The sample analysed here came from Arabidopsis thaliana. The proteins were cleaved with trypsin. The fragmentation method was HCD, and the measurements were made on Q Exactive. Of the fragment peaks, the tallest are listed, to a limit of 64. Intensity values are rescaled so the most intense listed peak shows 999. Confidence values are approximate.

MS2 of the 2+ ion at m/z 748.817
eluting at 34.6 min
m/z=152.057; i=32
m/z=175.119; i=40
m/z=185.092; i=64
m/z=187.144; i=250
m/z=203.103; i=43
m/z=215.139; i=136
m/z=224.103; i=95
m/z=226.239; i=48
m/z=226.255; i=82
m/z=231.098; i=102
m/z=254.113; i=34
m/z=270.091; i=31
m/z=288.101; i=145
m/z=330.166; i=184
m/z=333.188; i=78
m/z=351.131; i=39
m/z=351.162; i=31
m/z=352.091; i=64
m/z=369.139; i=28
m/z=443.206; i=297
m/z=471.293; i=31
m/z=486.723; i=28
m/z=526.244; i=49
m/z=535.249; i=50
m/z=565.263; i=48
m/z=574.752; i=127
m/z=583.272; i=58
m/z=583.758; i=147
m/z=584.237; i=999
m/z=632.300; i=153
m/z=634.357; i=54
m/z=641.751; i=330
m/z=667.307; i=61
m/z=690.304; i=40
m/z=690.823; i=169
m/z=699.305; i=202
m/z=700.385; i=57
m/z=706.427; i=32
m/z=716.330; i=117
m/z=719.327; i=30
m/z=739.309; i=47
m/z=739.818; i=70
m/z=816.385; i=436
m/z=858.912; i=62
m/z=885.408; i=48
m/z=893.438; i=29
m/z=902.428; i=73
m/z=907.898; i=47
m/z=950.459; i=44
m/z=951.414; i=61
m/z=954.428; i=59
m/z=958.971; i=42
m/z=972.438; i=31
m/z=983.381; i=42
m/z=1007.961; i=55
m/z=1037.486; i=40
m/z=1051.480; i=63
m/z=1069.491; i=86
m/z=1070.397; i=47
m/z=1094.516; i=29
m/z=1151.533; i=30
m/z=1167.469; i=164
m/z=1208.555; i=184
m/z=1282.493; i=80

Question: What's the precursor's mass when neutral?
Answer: 1495.619 Da, i.e. (m/z − 1.00728) × 2.

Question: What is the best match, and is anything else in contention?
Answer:
* TLDPSS[Phospho]PSPSDASR (secure, 99%)

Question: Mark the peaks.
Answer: y1 = 175.119, int. PS = 185.092, a2 = 187.144, b2 = 215.139, b3 = 330.166, y3 = 333.188, y7-H2O++ = 351.162, int. PSS[Phospho] = 352.091, y9-H3PO4++ = 443.206, y10-H3PO4++ = 486.723, y5 = 535.249, b6-H3PO4 = 583.272, y11++ = 584.237, y6 = 632.300, y12++ = 641.751, y7 = 719.327, precursor-H2O++ = 739.818, y8 = 816.385, y9-H3PO4 = 885.408, y10-H3PO4 = 972.438, y9 = 983.381, y11-H3PO4 = 1069.491, y11 = 1167.469, y12 = 1282.493

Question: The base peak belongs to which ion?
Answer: Peak m/z 584.237 -> y11++: the last 11 residues (PSSPSPSDASR), charge 2+.

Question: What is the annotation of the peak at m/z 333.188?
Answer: mz=333.188; ion=y3; description=the last 3 residues (ASR), charge 1+

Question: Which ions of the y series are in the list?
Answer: y1, y3, y5, y6, y7, y8, y9, y11 and y12.

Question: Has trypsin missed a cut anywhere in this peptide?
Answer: None were missed.